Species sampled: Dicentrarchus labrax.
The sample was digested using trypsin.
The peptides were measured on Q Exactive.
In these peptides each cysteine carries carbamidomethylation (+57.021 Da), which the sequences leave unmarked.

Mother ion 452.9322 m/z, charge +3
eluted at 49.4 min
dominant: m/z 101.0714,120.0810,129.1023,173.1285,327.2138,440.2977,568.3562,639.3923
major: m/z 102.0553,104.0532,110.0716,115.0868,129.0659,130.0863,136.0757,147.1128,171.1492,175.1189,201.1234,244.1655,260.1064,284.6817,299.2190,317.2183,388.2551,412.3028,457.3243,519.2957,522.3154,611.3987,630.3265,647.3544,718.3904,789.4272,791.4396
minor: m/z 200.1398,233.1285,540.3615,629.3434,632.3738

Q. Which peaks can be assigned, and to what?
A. imm. Q (101.0714), imm. M (104.0532), int. AG (129.0659), y1-H2O (129.1023), y1-NH3 (130.0863), y1 (147.1128), int. QM (260.1064), b5++ (284.6817), a3 (299.2190), y3 (317.2183), b3 (327.2138), y4 (388.2551), a4 (412.3028), b4 (440.2977), y5 (519.2957), a5 (540.3615), b5 (568.3562), a6 (611.3987), y6-NH3 (630.3265), b6 (639.3923), y6 (647.3544), y7 (718.3904), y8 (789.4272)

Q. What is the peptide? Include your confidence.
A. {"RAVLQAAQMAGLK": 0.99}

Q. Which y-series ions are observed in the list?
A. y1, y3, y4, y5, y6, y7 and y8.

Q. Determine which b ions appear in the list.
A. b3, b4, b5 and b6.

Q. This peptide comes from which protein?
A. Hypoxia up-regulated protein 1 (hyou1, A0A8C4DSY5), residues 179 to 191.

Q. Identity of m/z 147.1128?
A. That peak, m/z 147.1128, is y1: the last residue (K), charge 1+.